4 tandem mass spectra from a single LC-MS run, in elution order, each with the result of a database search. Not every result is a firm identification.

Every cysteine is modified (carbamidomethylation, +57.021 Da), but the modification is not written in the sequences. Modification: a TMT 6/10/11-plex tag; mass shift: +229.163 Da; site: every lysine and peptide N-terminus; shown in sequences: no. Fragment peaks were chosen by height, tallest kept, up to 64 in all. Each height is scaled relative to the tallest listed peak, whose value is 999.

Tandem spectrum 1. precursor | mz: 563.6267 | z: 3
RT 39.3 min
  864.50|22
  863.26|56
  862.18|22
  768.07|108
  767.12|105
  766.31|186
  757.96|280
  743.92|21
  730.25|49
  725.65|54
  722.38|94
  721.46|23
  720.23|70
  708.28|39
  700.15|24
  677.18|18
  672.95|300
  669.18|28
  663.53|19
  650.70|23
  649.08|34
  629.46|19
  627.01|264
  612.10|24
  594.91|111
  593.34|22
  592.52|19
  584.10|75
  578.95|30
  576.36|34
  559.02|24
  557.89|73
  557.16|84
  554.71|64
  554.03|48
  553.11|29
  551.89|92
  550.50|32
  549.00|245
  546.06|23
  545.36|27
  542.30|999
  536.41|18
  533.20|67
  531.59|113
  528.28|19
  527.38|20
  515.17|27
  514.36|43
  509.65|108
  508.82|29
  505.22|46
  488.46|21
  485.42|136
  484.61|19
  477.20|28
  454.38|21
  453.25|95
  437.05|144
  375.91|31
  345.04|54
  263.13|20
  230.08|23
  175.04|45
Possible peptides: not identified

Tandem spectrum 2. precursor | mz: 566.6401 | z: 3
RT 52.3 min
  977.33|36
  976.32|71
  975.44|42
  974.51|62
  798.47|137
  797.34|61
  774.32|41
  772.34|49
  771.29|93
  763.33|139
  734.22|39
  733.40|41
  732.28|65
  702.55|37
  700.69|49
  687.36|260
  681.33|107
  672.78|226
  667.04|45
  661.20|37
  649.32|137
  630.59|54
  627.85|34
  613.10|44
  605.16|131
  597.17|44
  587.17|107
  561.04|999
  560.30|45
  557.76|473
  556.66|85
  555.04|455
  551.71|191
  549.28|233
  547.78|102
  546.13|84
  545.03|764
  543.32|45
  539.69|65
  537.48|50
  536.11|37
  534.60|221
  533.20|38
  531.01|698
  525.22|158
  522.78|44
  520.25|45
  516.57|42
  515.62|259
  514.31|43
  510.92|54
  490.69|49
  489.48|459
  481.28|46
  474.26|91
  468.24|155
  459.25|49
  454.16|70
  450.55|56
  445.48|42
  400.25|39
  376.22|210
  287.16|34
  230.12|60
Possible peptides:
- DELPNHNCIK, 90%
Precursor mass error: +0.7 ppm
Order not fixed by the main ion series: D1-E2, P4-N5
Peaks accounted for:
376.22	y1
489.48	y2
649.32	y3
763.33	y4
556.66	y7^2
474.26	b2
587.17	b3
798.47	b5
468.24	b6^2
525.22	b7^2
605.16	b8^2

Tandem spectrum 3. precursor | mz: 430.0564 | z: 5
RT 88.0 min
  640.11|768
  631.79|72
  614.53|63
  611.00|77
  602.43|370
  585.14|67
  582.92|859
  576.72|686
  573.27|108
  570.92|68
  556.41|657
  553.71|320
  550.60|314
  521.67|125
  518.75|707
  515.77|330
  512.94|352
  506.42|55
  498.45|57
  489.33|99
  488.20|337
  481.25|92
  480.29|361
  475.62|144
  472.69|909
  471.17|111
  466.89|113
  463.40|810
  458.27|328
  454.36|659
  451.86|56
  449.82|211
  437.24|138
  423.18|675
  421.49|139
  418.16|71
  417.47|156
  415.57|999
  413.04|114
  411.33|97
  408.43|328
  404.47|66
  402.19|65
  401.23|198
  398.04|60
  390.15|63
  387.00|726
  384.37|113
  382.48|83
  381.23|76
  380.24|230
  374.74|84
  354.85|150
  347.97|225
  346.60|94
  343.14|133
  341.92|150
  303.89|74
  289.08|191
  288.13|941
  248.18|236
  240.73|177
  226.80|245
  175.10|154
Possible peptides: not identified

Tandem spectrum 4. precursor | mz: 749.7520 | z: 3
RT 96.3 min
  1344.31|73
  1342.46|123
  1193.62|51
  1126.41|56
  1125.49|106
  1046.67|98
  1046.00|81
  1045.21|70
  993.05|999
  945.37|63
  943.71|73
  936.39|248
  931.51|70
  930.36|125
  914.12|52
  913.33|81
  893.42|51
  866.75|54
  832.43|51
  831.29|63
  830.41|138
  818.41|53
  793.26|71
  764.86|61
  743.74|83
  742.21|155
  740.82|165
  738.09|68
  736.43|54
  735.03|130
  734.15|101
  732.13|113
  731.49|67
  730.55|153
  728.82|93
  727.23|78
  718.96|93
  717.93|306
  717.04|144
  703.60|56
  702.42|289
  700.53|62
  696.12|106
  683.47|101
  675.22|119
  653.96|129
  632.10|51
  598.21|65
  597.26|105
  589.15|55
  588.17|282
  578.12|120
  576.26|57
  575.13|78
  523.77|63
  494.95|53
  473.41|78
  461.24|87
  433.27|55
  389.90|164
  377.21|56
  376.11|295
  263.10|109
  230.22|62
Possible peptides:
- CANGDPPIFTKPDK, 99%
Precursor mass error: +0.2 ppm
Order not fixed by the main ion series: D5-P6, P12-D13
Peaks accounted for:
376.11	y1
588.17	y3
945.37	y4
1046.67	y5
523.77	y5^2
1193.62	y6
597.26	y6^2
653.96	y7^2
702.42	y8^2
389.90	b1
461.24	b2
575.13	b3
632.10	b4
830.41	b11^2
936.39	b13^2
743.74	p-18^3
377.21	y1 iso1
589.15	y3 iso1

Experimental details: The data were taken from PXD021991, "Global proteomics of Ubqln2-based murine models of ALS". Organisms in this study: Homo sapiens and Mus musculus. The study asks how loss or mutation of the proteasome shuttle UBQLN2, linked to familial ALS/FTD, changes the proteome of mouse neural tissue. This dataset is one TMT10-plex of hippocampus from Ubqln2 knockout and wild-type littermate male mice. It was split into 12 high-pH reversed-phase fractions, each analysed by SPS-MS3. Recorded for this sample: material: hippocampus; tmt channels: Ubqln2 knockout and wild type littermates mixed; method: TMT10-plex SPS-MS3, Orbitrap Fusion; fraction: 11. The digestion used trypsin. Fragmentation was carried out by CID. Low-resolution MS/MS; allow 0.5 m/z on fragment masses.